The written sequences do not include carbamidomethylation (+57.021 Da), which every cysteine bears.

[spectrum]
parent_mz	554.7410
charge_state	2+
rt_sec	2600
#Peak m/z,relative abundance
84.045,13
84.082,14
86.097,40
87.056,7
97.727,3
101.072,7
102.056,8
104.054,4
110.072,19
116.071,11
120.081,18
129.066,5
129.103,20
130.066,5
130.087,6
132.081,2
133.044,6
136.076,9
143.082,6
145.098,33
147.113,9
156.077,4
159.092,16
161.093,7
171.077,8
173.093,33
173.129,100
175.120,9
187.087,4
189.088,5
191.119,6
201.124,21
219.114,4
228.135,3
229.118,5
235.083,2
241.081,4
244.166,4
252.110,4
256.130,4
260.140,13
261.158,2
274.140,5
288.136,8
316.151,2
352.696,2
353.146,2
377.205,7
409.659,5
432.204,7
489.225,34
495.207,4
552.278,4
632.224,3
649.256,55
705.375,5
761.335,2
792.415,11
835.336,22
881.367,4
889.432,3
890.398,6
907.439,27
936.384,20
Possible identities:
- TATWCGPCR (confidence 0.99)
Modifications: only the fixed ones
Precursor error: +7.6 ppm
From protein: Thioredoxin (NEMVEDRAFT_v1g236543, A7RQN2)
Neutral mass: 1107.467 Da
Specificity: one end was not made by the enzyme
Residues the ladder does not order: T1-A2, P7-C8
Fragment annotation: 649.256 y5, 489.225 y4, 145.098 a2, 173.093 b2, 835.336 y6, 936.384 y7, 159.092 imm W, 175.120 y1, 432.204 y3, 133.044 imm C(cam), 274.140 b3, 409.659 y6-NH3++, 256.130 b3-H2O, 495.207 y8-H2O++, 632.224 y5-NH3

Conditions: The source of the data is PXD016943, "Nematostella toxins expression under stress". Taxon: Nematostella vectensis. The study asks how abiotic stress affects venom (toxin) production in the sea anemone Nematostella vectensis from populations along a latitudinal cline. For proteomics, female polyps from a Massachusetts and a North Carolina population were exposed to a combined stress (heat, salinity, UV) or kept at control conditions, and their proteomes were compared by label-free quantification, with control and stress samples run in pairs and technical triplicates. Sample conditions: material: whole polyps (3 females pooled); strain: North Carolina population; treatment: control (20 °C, normal conditions). Enzyme: trypsin. The peptide ions were fragmented by HCD; the mass spectrometer was Q Exactive.